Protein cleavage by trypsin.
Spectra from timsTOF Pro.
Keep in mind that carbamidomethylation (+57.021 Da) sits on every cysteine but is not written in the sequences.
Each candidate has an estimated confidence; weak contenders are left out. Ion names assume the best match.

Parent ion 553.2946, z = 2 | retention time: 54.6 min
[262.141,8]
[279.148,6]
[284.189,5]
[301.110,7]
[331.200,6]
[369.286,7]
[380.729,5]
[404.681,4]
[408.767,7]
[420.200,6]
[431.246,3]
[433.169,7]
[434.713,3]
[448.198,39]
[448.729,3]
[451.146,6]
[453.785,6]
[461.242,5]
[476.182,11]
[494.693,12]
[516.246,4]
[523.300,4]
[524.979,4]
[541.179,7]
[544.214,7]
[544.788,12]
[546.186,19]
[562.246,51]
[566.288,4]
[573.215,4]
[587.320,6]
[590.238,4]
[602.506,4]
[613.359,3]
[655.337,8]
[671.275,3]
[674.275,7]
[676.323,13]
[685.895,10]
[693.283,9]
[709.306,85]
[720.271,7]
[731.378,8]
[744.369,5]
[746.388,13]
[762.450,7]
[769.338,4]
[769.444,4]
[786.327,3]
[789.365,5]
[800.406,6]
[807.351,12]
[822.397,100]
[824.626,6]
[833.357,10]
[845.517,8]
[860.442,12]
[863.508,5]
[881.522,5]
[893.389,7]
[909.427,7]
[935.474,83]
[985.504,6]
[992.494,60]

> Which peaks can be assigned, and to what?
262.141 -> y2, 284.189 -> b3, 301.110 -> int NGE, 448.198 -> y4, 544.788 -> prec-NH3^2, 562.246 -> y5, 709.306 -> y6, 822.397 -> y7, 935.474 -> y8, 992.494 -> y9

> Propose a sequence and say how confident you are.
LGLLFNGEDK - near certain

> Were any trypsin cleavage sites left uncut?
None.